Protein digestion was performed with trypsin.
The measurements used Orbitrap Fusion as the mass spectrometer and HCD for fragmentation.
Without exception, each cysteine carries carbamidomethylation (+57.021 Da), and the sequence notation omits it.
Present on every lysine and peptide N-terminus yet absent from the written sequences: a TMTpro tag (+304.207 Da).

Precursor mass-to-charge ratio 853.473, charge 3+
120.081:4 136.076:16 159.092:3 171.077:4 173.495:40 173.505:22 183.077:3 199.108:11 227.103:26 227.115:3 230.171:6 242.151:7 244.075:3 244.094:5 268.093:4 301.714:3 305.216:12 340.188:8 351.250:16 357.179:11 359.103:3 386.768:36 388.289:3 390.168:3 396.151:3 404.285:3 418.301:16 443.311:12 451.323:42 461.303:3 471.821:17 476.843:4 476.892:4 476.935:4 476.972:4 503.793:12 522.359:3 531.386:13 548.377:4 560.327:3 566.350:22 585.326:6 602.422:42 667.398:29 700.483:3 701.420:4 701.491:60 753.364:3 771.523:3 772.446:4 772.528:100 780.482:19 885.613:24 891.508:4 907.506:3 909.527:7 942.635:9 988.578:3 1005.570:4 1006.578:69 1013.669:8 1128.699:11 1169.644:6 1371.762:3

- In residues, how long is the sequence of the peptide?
  Number of residues: 18.

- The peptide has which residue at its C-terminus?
  Residue: lysine (K).

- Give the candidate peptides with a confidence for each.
  LLAVAIGADCTYPELTDK
Reliability: 99%
Other possibilities: none in contention

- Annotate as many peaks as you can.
  451.323: y_1; 566.350: y_2; 667.398: y_3; 780.482: y_4; 909.527: y_5; 1006.578: y_6; 503.793: y_6++; 1169.644: y_7; 585.326: y_7++; 418.301: b_1; 531.386: b_2; 602.422: b_3; 701.491: b_4; 772.528: b_5; 885.613: b_6; 942.635: b_7; 1013.669: b_8; 1128.699: b_9; 891.508: y_5-H2O; 1371.762: b_11-H2O; 199.108: int. PE-CO; 227.103: int. PE; 242.151: int. AVA; 244.094: int. GAD; 340.188: int. PEL; 357.179: int. IGAD; 390.168: int. YPE; 136.076: imm. Y; 305.216: intact tag

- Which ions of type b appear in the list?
  b1, b2, b3, b4, b5, b6, b7, b8 and b9.

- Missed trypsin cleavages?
  Missed sites: 0.